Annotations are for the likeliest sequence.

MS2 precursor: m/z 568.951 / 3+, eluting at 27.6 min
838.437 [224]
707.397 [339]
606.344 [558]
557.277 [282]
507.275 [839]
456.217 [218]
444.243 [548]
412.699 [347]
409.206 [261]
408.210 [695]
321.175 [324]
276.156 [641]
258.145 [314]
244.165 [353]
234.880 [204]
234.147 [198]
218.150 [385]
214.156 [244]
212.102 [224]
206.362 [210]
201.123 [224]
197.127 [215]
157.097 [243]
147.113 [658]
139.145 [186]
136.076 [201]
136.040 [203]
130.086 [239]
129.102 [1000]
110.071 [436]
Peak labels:
  147.11 y1+ +K
  234.15 y2+ +S
  321.18 y3+ +S
  408.21 y4+ +S
  507.28 y5+ +V
  606.34 y6+ +V
  707.40 y7+ +T
  412.70 b7++
  456.22 b8++ +S
  129.10 y1-H2O+
  130.09 y1-NH3+
  201.12 int(TV)
  110.07 imm. H
Candidate: KLHSQDDSSTVVSSSK
Conf.: almost certain
PTMs: none
Chemical formula: C69H117N21O29
Calculated monoisotopic mass: 1703.8326 Da
Bonds covered: 9 of 15
Protein match: Bromodomain PHD finger transcription factor (Bptf, A2A654)
Precursor neutral mass: 1703.831 Da
Residues whose order the peaks leave open: K1-D7

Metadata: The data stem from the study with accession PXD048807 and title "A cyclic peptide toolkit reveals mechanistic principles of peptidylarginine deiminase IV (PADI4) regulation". Species: Mus musculus. The sample: strain: E14 mouse embryonic stem cells; material: cell lysate; genotype: stable expression of human PADI4; extract: cyclic peptide pull-down. The digesting enzyme was trypsin. MS/MS on Q Exactive, fragmentation by HCD.